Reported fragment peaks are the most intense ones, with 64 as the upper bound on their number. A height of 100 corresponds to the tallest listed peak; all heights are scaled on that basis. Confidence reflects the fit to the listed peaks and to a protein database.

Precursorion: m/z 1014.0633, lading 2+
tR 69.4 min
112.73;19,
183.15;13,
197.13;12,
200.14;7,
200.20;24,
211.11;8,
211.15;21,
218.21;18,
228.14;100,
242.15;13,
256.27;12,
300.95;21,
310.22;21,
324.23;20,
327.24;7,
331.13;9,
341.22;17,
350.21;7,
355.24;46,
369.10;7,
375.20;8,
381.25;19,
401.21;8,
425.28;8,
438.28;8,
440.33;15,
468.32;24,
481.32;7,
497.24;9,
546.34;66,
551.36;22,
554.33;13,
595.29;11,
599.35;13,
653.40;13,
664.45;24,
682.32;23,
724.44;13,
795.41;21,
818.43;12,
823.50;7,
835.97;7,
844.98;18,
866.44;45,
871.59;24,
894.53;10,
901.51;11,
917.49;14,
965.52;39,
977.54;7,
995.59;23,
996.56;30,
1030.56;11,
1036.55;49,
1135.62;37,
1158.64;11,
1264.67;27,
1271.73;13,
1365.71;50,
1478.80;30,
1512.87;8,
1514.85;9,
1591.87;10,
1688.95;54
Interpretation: ESNLAQILQIVAQMLNGGK (strong, 90%)
Modifications: none
Molecular formula: C87H151N25O28S
Error: +11.8 ppm
Intensity explained: 7%
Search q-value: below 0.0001
Observed mass: 2026.112 Da
Order not fixed by the main ion series: E1-N3, L4-A5, Q6-I7, Q9-I10, A12-L15, N16-K19
Explained peaks:
331.13 → b3
375.20 → y4
497.24 → b5-H2O
818.43 → y8
917.49 → y9
1158.64 → y11
1271.73 → y12
1512.87 → y14

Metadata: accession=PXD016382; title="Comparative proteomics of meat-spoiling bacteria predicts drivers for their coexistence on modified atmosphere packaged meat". Conditions of this sample: material: bacterial cells; medium: meat simulation medium; time: exponential growth phase. Protein cleavage by trypsin. For these measurements the instrument was Q Exactive HF-X and fragmentation was done by HCD.